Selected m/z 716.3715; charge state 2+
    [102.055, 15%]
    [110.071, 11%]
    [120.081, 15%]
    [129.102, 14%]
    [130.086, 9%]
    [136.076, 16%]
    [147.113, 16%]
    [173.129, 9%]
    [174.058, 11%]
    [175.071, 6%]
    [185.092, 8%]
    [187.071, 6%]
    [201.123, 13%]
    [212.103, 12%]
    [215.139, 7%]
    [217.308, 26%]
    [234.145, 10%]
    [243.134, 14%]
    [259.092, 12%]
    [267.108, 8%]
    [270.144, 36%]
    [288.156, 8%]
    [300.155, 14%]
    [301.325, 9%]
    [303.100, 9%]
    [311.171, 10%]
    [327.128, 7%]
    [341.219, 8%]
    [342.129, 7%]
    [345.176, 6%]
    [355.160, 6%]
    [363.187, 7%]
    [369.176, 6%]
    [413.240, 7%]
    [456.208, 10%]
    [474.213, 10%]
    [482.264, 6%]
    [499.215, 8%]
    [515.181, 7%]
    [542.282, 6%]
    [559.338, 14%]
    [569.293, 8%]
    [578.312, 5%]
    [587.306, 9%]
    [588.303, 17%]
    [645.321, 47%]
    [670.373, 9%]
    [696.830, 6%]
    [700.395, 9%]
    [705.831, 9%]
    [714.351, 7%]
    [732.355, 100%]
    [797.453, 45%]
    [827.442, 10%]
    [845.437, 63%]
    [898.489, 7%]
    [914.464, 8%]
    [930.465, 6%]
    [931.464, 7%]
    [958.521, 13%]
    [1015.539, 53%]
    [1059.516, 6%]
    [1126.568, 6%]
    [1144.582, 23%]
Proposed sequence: SSLEGLISGPQESK (confidence 99%)
Modified residues: none
Monoisotopic mass: 1430.7253 Da
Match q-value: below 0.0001
From protein: Nesprin-1 (Syne1, Q6ZWR6)
Residues: 1243-1256
Ions assigned: {"y7": 732.355, "y8": 845.437, "y10": 1015.539, "y6": 645.321, "b3-H2O": 270.144, "y11": 1144.582, "y5": 588.303, "y1": 147.113, "imm(E)": 102.055, "internal-LE": 243.134, "y1-H2O": 129.102, "internal-LEG": 300.155, "internal-SL": 201.123, "y9": 958.521, "y2": 234.145, "b5": 474.213, "b5-H2O": 456.208, "y1-NH3": 130.086, "b6": 587.306, "b7": 700.395, "internal-SL-CO": 173.129, "b3": 288.156, "b6-H2O": 569.293, "internal-LEGL": 413.240, "y3": 363.187, "internal-LE-CO": 215.139, "y7-H2O": 714.351, "b2": 175.071, "internal-PQE": 355.160, "internal-EG": 187.071, "y11-H2O": 1126.568, "y3-H2O": 345.176}

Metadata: The sample was taken from Mus musculus. Sample conditions: strain: C57BL/10J; extract: SDS lysate, MED FASP LysC and trypsin digest. Digested with trypsin. Peptides were fragmented with HCD and the spectra were recorded on Q Exactive HF.